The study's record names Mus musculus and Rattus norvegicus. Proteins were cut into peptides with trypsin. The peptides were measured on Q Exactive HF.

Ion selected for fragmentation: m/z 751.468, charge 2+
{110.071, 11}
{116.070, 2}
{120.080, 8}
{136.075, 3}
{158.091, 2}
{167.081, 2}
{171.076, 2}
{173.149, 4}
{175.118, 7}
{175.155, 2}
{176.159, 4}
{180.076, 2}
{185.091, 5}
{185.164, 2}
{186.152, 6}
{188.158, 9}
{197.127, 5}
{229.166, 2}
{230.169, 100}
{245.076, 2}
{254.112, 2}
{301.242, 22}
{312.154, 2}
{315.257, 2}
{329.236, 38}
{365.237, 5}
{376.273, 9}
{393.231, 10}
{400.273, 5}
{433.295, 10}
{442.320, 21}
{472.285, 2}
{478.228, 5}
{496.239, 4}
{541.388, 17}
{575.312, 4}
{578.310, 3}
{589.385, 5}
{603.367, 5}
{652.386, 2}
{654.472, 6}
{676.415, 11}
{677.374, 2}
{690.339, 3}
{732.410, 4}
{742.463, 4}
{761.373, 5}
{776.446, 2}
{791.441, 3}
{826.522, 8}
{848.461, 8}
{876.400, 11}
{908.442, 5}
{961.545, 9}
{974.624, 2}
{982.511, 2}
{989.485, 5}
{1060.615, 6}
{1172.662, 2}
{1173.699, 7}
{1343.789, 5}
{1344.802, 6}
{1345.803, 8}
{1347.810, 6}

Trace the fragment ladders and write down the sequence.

With m/z 751.468 and charge 2+, the precursor has a neutral mass of 1500.921 Da.

Stepping through the y ions from the C-terminus, beginning from water plus a proton (19.018):
y1 376.273: +357.255 = K(+229.16)
y2 433.295: +57.022 = G
y? 589.385: +156.090 = possibly R, or G + V
y? 676.415: +87.030 = S
y? 791.441: +115.026 = D
y? 848.461: +57.020 = G
y? 961.545: +113.084 = L/I
y? 1060.615: +99.070 = V
y? 1173.699: +113.084 = L/I
What remains between the final y ion and the whole peptide (MH+)? 328.23 = V with the terminal +229.16

b ladder, read from the N-terminal end, beginning with a proton (1.007):
b1 329.236: +328.229 = V with the terminal +229.16
b2 442.320: +113.084 = L/I
b3 541.388: +99.068 = V
b4 654.472: +113.084 = L/I
b6 826.522: +172.050 = possibly D + G

Combined: (tmt)-VLVLGDS[156.090]GK(tmt). These steps give only the mass of each gap. Any L could be I.

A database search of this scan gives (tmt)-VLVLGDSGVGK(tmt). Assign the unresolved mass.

- GV: calculated 156.090, observed 156.090
Calculated mass 1500.928 Da; observed 1500.921 Da.

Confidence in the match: 98%
Peak annotations:
230.169 → cleaved tag
301.242 → a1
329.236 → b1
376.273 → y1
433.295 → y2
442.320 → b2
541.388 → b3
589.385 → y4
654.472 → b4
676.415 → y5
742.463 → p-H2O++
791.441 → y6
826.522 → b6
848.461 → y7
961.545 → y8
1060.615 → y9
1173.699 → y10